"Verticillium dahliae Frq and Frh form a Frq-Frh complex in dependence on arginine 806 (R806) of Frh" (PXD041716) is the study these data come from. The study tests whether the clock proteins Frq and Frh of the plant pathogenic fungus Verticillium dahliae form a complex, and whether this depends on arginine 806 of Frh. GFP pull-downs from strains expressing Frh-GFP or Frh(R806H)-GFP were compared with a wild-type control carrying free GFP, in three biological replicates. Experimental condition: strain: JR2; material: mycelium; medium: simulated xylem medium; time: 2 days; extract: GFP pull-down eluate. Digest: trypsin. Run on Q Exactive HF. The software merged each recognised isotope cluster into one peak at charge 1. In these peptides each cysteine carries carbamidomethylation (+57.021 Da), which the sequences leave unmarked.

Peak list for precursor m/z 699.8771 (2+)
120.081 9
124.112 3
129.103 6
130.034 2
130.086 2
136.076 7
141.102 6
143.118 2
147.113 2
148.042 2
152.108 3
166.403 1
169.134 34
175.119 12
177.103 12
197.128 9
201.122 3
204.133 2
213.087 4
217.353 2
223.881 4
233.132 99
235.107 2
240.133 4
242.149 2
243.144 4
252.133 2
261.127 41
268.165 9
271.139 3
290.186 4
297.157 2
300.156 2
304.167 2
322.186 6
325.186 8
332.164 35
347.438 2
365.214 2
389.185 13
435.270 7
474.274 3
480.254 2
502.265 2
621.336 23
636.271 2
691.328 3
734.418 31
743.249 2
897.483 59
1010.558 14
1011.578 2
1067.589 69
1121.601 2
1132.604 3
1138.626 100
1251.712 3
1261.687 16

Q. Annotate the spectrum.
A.
175.119	y1+ +R
322.186	y2+ +F
435.270	y3+ +I
621.336	y5+ +GE
734.418	y6+ +L
897.483	y7+ +Y
1010.558	y8+ +L
1067.589	y9+ +G
1138.626	y10+ +A
1251.712	y11+ +I
261.127	b2+ +M[Oxidation]I
332.164	b3+ +A
389.185	b4+ +G
502.265	b5+ +L
1121.601	y10-NH3+
197.128	b2-CH4SO+
268.165	b3-CH4SO+
325.186	b4-CH4SO+
233.132	a2+
304.167	a3+
474.274	a5+
242.149	int IAG
300.156	int LGE
120.081	Imm-F
136.076	Imm-Y

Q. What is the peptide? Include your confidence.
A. M[Oxidation]IAGLYLGEIFR
ID confidence: almost certain, 99%